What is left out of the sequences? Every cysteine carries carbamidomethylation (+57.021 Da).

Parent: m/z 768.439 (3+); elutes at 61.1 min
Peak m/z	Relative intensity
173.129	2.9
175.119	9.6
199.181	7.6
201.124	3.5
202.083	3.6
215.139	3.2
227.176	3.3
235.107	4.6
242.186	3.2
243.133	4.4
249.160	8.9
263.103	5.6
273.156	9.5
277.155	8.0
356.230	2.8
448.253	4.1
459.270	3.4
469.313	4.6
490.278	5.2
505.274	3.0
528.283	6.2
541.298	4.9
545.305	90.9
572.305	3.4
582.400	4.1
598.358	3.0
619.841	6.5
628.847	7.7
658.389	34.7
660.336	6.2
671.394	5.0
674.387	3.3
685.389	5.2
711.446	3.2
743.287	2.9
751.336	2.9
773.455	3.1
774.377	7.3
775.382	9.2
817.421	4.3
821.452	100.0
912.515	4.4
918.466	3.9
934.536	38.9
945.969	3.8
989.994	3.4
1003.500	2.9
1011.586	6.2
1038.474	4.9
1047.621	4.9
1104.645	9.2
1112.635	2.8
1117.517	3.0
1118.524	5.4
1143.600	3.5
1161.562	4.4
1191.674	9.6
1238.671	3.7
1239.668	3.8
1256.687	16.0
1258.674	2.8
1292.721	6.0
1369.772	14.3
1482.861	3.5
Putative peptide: IKNIIESNVTSGLIYLPSSVR
Estimated probability: 99%
Modifications: none | Share of listed intensity explained: 80% | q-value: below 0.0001 | Organism: Photorhabdus laumondii | Precursor neutral mass: 2302.295 Da
Peak annotations:
y1	175.12
y4	448.25
y5	545.31
y5^2	273.16
y6	658.39
y7	821.45
y8	934.54
y9	1047.62
y10	1104.65
y11	1191.67
y12	1292.72
b2	242.19
b3	356.23
b4	469.31
b5	582.40
b6	711.45
b8	912.52
b9	1011.59
b10	1112.64
b12	1256.69
b12^2	628.85
b13	1369.77
b13^2	685.39
b14	1482.86
y5-17	528.28
b12-18	1238.67
b12-17	1239.67
b12-18^2	619.84
int(VT-28)	173.13
int(II-28)	199.18
int(VT)	201.12
int(SN)	202.08
int(IE-28)	215.14
int(II)	227.18
int(IE)	243.13
int(IY-28)	249.16
int(IY)	277.16
Probably co-isolated: MGADGFYIQSLDDLNNSGNLR/3 at m/z 767.36, with y4 459.27, y6 660.34, y7 774.38, y10 1117.52

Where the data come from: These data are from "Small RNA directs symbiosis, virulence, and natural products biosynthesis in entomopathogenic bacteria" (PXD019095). The biological material was derived from Photorhabdus laumondii. Digestion enzyme: trypsin. The instrument in this experiment was Q Exactive.